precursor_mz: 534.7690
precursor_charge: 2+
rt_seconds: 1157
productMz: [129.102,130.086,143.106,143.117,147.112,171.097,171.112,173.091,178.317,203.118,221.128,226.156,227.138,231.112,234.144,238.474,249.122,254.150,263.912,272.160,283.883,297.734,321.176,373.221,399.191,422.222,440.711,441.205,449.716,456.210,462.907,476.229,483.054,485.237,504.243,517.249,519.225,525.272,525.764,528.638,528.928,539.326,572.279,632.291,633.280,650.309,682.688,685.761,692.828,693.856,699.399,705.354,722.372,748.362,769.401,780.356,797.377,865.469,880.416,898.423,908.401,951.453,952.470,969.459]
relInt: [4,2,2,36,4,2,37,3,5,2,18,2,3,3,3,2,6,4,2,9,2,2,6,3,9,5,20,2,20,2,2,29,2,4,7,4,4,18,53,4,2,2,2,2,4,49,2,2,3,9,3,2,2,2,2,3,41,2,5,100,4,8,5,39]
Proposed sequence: VATFNNTSSK (very high)
Molecular formula: C45H73N13O17
Theoretical neutral mass: 1067.5247 Da
Intensity explained: 82%
Measured neutral mass: 1067.523 Da
Peaks accounted for: y1-H2O (129.10), y1-NH3 (130.09), a2 (143.12), y1 (147.11), b2 (171.11), internal-AT (173.09), internal-TF-CO (221.13), internal-TF-H2O (231.11), y2 (234.14), internal-TF (249.12), b3-H2O (254.15), b3 (272.16), y3 (321.18), y7++ (399.19), y4 (422.22), y8-H2O++ (440.71), y8-NH3++ (441.21), y8++ (449.72), y9-H2O++ (476.23), y9++ (485.24), prec-H2O++ (525.76), y6-NH3 (633.28), y6 (650.31), b7 (748.36), y7-NH3 (780.36), y7 (797.38), y8-H2O (880.42), y8 (898.42), y9-H2O (951.45), y9 (969.46)

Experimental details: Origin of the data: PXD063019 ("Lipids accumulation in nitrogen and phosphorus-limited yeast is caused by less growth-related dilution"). Organisms in this study: Yarrowia lipolytica and Rhodotorula toruloides. Recorded for this sample: strain: IFO0880; material: cells; method: label-free data-dependent acquisition, Orbitrap Fusion Lumos. Proteins were cut into peptides with trypsin. Ion dissociation was performed by HCD.